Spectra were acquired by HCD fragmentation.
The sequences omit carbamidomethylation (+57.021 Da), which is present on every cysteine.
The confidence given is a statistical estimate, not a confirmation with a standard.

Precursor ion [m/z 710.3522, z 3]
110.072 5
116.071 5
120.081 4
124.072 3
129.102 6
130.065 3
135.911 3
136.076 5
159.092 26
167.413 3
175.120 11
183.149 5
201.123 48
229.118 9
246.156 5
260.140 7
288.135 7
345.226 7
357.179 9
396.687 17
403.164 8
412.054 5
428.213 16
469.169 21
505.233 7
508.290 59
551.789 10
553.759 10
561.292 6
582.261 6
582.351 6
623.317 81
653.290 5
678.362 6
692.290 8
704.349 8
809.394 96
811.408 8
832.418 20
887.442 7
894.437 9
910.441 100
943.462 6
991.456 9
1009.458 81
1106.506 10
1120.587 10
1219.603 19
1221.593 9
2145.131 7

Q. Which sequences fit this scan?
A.
#1 DLQALHTDDPLTWDYVAR, very high, 99%

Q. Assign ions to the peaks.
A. {"175.120": "y1", "246.156": "y2", "345.226": "y3", "508.290": "y4", "623.317": "y5", "809.394": "y6", "910.441": "y7", "1120.587": "y9", "229.118": "b2", "357.179": "b3", "428.213": "b4", "678.362": "b6", "894.437": "b8", "1009.458": "b9", "505.233": "b9++", "1106.506": "b10", "553.759": "b10++", "1219.603": "b11", "396.687": "y6-NH3++", "551.789": "y9-H2O++", "991.456": "b9-H2O", "201.123": "a2", "704.349": "precursor-H2O+++", "260.140": "int(TW-CO)", "288.135": "int(TW)", "403.164": "int(TWD)", "469.169": "int(HTDD)", "110.072": "immonium H", "136.076": "immonium Y", "159.092": "immonium W"}

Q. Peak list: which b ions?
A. b2, b3, b4, b6, b8, b9, b10 and b11.

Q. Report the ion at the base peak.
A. The peak at m/z 910.441 comes from y7, that is, the last 7 residues (TWDYVAR), charge 1+.